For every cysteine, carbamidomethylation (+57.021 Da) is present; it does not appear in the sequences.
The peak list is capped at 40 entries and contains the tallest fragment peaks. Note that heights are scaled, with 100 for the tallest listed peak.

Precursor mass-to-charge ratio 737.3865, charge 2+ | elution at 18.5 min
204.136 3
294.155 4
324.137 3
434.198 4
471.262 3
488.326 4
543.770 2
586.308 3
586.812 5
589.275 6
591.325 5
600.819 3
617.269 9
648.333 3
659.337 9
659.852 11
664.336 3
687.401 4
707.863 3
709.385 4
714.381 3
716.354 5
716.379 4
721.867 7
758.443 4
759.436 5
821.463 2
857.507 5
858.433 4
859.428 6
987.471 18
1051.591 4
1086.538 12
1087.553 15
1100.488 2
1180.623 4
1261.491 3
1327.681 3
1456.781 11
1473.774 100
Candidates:
1) GVHEGHVAAEVIAGK (confidence 90%)
Modifications: none
Monoisotopic mass: 1472.7736 Da
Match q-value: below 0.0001
Source protein: Dihydrolipoyl dehydrogenase (lpdA, P0A9P2)
Residues: 324-338
Protein's organism: Escherichia coli
Annotation:
204.136 3 y2
294.155 4 b3
324.137 3 n/a
434.198 4 n/a
471.262 3 n/a
488.326 4 n/a
543.770 2 b11²⁺
586.308 3 n/a
586.812 5 n/a
589.275 6 n/a
591.325 5 n/a
600.819 3 n/a
617.269 9 b6
648.333 3 n/a
659.337 9 y13²⁺
659.852 11 n/a
664.336 3 b14²⁺
687.401 4 y7
707.863 3 n/a
709.385 4 n/a
714.381 3 n/a
716.354 5 b7
716.379 4 n/a
721.867 7 n/a
758.443 4 y8
759.436 5 n/a
821.463 2 n/a
857.507 5 y9
858.433 4 b9
859.428 6 n/a
987.471 18 b10
1051.591 4 y11
1086.538 12 b11
1087.553 15 n/a
1100.488 2 n/a
1180.623 4 y12
1261.491 3 n/a
1327.681 3 b14
1456.781 11 n/a
1473.774 100 prec

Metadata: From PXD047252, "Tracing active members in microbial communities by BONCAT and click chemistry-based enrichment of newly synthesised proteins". The study's record names Saccharomyces cerevisiae and Escherichia coli str. K-12 substr. W3110. The sample: extract: newly synthesised protein eluate (amino acid-blocked streptavidin beads). The protease here was trypsin. Mass spectrometer: Bruker Daltonics timsTOF series.